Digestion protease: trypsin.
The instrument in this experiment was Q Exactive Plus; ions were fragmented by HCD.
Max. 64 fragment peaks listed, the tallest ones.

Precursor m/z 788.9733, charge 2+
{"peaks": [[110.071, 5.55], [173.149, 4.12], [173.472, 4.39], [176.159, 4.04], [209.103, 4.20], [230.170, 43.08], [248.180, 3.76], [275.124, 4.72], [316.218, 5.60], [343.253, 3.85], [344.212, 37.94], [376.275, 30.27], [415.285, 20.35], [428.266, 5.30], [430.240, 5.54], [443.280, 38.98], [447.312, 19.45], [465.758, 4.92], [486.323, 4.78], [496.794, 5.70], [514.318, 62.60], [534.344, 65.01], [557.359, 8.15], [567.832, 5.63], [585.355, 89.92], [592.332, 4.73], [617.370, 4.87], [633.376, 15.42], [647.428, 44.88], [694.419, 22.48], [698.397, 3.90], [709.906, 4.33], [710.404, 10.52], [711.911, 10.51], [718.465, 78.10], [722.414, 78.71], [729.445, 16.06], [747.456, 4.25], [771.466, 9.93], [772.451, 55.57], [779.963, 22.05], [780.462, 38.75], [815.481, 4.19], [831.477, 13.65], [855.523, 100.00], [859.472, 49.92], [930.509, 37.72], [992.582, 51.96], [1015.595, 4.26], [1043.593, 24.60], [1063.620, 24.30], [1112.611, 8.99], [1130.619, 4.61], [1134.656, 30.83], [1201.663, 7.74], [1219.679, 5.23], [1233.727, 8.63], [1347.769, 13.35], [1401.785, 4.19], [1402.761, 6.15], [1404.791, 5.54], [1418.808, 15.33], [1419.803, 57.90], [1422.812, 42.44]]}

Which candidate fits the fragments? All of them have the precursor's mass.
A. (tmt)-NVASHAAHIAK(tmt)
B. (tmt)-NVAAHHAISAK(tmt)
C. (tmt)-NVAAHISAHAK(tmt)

B, sequence (tmt)-NVAAHHAISAK(tmt).

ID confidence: high
Identified fragments: imm. H = 110.071, AH internal = 209.103, intact tag = 230.170, HH internal = 275.124, a(1) = 316.218, b(1) = 344.212, y(1) = 376.275, a(2) = 415.285, y(6)^2 = 428.266, b(6)^2 = 430.240, b(2) = 443.280, y(2) = 447.312, b(7)^2 = 465.758, a(3) = 486.323, y(7)^2 = 496.794, b(3) = 514.318, y(3) = 534.344, a(4) = 557.359, y(9)^2 = 567.832, b(4) = 585.355, b(10)-H2O^2 = 592.332, y(10)^2 = 617.370, y(4) = 647.428, a(5) = 694.419, y(5) = 718.465, b(5) = 722.414, parent-H2O^2 = 779.963, parent-NH3^2 = 780.462, a(6) = 831.477, y(6) = 855.523, b(6) = 859.472, b(7) = 930.509, y(7) = 992.582, a(8) = 1015.595, b(8) = 1043.593, y(8) = 1063.620, b(9)-H2O = 1112.611, b(9) = 1130.619, y(9) = 1134.656, b(10) = 1201.663, y(10) = 1233.727